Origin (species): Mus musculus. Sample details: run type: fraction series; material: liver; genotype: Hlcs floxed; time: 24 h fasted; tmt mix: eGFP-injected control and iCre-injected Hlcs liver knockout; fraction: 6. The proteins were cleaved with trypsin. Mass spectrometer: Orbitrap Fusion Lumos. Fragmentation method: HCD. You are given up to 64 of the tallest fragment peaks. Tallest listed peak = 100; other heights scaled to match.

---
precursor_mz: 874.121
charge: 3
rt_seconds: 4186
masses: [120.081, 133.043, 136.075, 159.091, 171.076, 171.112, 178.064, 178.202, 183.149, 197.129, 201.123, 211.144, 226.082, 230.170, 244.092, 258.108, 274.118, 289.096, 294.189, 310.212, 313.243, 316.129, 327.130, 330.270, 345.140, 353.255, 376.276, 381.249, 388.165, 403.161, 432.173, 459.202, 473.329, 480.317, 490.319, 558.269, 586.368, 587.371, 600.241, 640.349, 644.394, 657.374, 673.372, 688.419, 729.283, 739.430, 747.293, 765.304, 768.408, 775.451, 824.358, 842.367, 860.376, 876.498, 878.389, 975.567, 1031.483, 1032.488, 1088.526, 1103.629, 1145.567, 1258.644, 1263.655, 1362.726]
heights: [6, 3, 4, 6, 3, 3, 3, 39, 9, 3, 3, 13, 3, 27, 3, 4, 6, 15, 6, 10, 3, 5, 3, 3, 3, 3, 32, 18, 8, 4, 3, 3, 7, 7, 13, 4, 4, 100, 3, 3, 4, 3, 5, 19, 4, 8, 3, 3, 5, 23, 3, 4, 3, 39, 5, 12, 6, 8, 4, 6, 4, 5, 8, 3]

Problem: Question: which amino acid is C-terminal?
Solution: Lysine (K)

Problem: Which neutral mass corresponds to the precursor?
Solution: The value is 2619.341 Da, the product of (m/z − 1.00728) and 3.

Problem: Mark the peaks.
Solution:
376.276	y1
490.319	y2
587.371	y3
294.189	y3^2+
688.419	y4
775.451	y5
876.498	y6
975.567	y7
1103.629	y8
1263.655	y9
1362.726	y10
765.304	b7
878.389	b8
1088.526	b10
244.092	b3-H2O
345.140	b4-H2O
432.173	b5-H2O
747.293	b7-H2O
860.376	b8-H2O
171.112	internal-VA
183.149	internal-LP-CO
201.123	internal-VT
211.144	internal-LP
274.118	internal-SW
289.096	internal-C[Carbamidomethyl]Q
310.212	internal-PLV
316.129	internal-WE
381.249	internal-PLVA
388.165	internal-VC[Carbamidomethyl]Q
403.161	internal-SWE
459.202	internal-AVC[Carbamidomethyl]Q
480.317	internal-PLVAV
640.349	internal-PLVAVC[Carbamidomethyl]
133.043	imm. C(cam)
159.091	imm. W
230.170	tag ion

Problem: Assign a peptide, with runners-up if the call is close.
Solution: SSSTSWELPLVAVC[Carbamidomethyl]QVTSTPNK[TMT6plex] (almost certain)

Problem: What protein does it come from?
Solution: Deaminated glutathione amidase (Nit1, Q8VDK1), residues 35 to 56.

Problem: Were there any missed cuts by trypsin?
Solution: No missed cleavages.

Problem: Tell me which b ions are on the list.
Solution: b7, b8 and b10.